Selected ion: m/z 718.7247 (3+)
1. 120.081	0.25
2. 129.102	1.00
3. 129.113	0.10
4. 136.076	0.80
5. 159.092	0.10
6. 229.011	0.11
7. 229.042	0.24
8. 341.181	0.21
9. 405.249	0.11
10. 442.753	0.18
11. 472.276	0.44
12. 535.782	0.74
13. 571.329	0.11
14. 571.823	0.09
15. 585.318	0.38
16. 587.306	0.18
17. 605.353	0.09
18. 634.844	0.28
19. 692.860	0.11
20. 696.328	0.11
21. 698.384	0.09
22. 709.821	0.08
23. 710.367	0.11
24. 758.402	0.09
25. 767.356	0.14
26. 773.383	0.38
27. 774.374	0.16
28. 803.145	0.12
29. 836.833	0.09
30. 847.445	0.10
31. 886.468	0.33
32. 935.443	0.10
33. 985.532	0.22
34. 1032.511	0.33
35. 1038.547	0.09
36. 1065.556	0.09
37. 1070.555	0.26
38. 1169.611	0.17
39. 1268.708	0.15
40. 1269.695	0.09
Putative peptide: KGRIAVGSDADVVIWDPDKL (fairly high, 90%)
Modifications: none
Theoretical neutral mass: 2153.1481 Da
Precursor mass error: +1.9 ppm
Intensity explained: 47%
Bond coverage: 7 of 19
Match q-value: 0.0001
Organism: Homo sapiens
Precursor neutral mass: 2153.152 Da
Order not fixed by the main ion series: K1-D9, A10-D11, P17-L20
Fragment assignments:
129.113 immonium R
159.092 immonium W
341.181 int. PDK
442.753 b_9(2+)
472.276 y_4
535.782 b_11(2+)
585.318 b_12(2+)
587.306 y_5
634.844 b_13(2+)
773.383 y_6
886.468 y_7
985.532 y_8
1070.555 b_11
1169.611 b_12
1268.708 b_13

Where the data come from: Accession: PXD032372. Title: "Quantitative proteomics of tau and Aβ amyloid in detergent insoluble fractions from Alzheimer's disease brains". Organism: Homo sapiens. Sample conditions: material: frontal cortex; clinical group: Alzheimer's disease. Enzyme: Lys-N. The instrument in this experiment was Orbitrap Eclipse; ions were fragmented by HCD.